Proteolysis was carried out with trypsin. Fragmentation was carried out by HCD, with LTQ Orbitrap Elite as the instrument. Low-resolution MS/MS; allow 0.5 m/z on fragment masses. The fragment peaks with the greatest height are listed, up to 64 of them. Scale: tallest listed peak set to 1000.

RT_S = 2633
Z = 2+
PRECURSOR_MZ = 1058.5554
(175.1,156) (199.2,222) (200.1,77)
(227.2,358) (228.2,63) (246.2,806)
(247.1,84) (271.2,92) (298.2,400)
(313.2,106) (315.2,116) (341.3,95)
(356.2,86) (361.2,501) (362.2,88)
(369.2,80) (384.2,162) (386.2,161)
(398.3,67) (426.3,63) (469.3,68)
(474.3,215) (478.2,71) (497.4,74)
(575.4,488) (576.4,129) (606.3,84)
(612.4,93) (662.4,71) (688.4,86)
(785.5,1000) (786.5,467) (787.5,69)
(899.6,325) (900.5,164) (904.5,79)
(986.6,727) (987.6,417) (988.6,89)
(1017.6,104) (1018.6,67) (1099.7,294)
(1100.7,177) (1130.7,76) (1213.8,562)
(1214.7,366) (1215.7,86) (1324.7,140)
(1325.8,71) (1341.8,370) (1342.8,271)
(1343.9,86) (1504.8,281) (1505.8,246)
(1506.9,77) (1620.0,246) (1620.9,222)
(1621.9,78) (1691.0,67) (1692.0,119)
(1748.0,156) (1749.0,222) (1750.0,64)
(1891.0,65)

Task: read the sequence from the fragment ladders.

Precursor at m/z 1058.5554 and 2+, hence neutral mass 2115.096 Da.

Series: y; read from: C-terminus; start: water plus a proton (19.018):
y1 175.1: +156.1 = R
y2 246.2: +71.1 = A
y3 361.2: +115.0 = D
y4 474.3: +113.1 = L/I
y5 575.4: +101.1 = T
y6 688.4: +113.0 = L/I
y7 785.5: +97.1 = P
y8 899.6: +114.1 = N
y9 986.6: +87.0 = S
y10 1099.7: +113.1 = L/I
y11 1213.8: +114.1 = N
y12 1341.8: +128.0 = K/Q
y13 1504.8: +163.0 = Y
y14 1620.0: +115.2 = D
y15 1691.0: +71.0 = A
y16 1748.0: +57.0 = G
Last y -> MH+ (whole peptide): 368.1 = a gap (residues unknown)

b ions, from the N-terminus, starting at a proton (1.007):
b2 227.2: +226.2 = tentatively E + P, or L/I + L/I, order unknown
b3 298.2: +71.0 = A
b4 369.2: +71.0 = A
b5 426.3: +57.1 = G
b6 497.4: +71.1 = A
b7 612.4: +115.0 = D
b(n) 1017.6: +405.2 = a gap (residues unknown)
b(n) 1130.7: +113.1 = L/I

The steps fix (226.2 Da)AAGADY(K/Q)NLSNPLTLDAR, where a mass stands for residues that they leave open. Each L may be isoleucine.

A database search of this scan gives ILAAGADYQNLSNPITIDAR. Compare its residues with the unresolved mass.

The gap of 226.2 is IL, calculated 226.168.
Its calculated mass is 2115.096 Da, and the precursor gives 2115.096.

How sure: 99%
Fragment annotation: 175.1 -> y1; 199.2 -> a2; 227.2 -> b2; 246.2 -> y2; 298.2 -> b3; 341.3 -> a4; 361.2 -> y3; 362.2 -> y3 iso1; 369.2 -> b4; 398.3 -> a5; 426.3 -> b5; 469.3 -> a6; 474.3 -> y4; 497.4 -> b6; 575.4 -> y5; 576.4 -> y5 iso1; 612.4 -> b7; 662.4 -> y12-H2O(2+); 688.4 -> y6; 785.5 -> y7; 786.5 -> y7 iso1; 899.6 -> y8; 900.5 -> y8 iso1; 986.6 -> y9; 987.6 -> y9 iso1; 1017.6 -> b10; 1018.6 -> b10 iso1; 1099.7 -> y10; 1100.7 -> y10 iso1; 1130.7 -> b11; 1213.8 -> y11; 1214.7 -> y11 iso1; 1324.7 -> y12-NH3; 1325.8 -> y12-NH3 iso1; 1341.8 -> y12; 1342.8 -> y12 iso1; 1504.8 -> y13; 1505.8 -> y13 iso1; 1620.0 -> y14; 1620.9 -> y14 iso1; 1691.0 -> y15; 1748.0 -> y16